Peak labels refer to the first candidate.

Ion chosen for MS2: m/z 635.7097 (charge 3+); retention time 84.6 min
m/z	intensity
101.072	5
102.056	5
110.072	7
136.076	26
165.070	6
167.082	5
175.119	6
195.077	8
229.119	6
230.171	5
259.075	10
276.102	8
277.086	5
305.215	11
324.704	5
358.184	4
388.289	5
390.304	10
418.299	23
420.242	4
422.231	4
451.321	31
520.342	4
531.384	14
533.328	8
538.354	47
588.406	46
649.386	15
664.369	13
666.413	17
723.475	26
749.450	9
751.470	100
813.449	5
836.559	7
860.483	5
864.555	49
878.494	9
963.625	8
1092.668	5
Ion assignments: {"y1": 451.321, "y2": 538.354, "y3": 666.413, "y4": 813.449, "b1": 418.299, "b2": 531.384, "b3": 588.406, "b4": 751.470, "b5": 864.555, "b6": 963.625, "b7": 1092.668, "y2-H2O": 520.342, "y3-NH3": 649.386, "y3-H2O++": 324.704, "y4-CH4SO": 749.450, "y5-CH4SO": 878.494, "a1": 390.304, "a4": 723.475, "a5": 836.559, "int. VE": 229.119, "int. EM(ox)-H2O": 259.075, "int. M(ox)Q": 276.102, "int. EM(ox)": 277.086, "Q immonium": 101.072, "E immonium": 102.056, "Y immonium": 136.076, "intact tag": 305.215}
Best match: (tmtpro)-ILGYIVEM(ox)QSK(tmtpro)
Conf.: 99%
PTMs: a TMTpro tag on the N-terminus, oxidation on M8 and a TMTpro tag on K11 | Calculated mass: 1904.0938 Da | Cleavages seen: 10 of 10 | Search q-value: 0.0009 | Source protein: Titin (Ttn, A2ASS6) | Species: Mus musculus

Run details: The sample was obtained from Mus musculus. The sample: material: heart tissue; fraction: 40. The peptides result from digestion with trypsin. Run on Q Exactive HF, fragmented with HCD.